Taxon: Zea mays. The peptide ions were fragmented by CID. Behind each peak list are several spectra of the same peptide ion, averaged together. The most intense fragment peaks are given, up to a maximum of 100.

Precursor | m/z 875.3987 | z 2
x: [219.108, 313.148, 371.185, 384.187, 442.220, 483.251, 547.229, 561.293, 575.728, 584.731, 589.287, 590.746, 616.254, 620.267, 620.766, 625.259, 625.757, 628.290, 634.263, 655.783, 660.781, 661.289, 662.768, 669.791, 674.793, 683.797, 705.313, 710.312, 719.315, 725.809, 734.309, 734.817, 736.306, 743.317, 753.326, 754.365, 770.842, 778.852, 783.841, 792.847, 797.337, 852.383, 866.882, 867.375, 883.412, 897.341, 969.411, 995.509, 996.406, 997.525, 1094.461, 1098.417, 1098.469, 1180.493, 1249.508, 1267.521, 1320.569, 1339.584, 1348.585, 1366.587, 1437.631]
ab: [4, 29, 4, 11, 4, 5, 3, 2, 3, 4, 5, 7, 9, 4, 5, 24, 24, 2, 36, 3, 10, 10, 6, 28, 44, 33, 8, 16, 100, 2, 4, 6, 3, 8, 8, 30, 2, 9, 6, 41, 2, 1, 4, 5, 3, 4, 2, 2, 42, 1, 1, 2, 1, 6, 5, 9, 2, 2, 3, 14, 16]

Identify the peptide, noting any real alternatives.
1. VGIC[Carbamidomethyl]GEHGGEPSSVAFF: 99%

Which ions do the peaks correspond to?
* 719.315 = b15++
* 674.793 = b14-H2O++
* 996.406 = b10
* 792.847 = b16++
* 634.263 = b13++
* 683.797 = b14++
* 754.365 = y7
* 313.148 = y2
* 625.757 = b13-H2O++ M+1
* 625.259 = b13-H2O++
* 710.312 = b15-H2O++
* 1437.631 = b15
* 1366.587 = b14
* 384.187 = y3
* 661.289 = y13++ M+1
* 660.781 = y13++
* 1267.521 = b13
* 753.326 = b7
* 590.746 = b12++
* 1180.493 = b12
* 783.841 = b16-H2O++
* 867.375 = b9
* 483.251 = y4
* 589.287 = internal-PSSVAF
* 1249.508 = b13-H2O
* 219.108 = internal-AF
* 442.220 = internal-PSSVA
* 866.882 = p-NH3++
* 371.185 = internal-PSSV
* 1348.585 = b14-H2O
* 547.229 = b11++
* 883.412 = y8
* 797.337 = y15++
* 1320.569 = y13

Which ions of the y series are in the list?
y2, y3, y4, y7, y8, y13 and y15.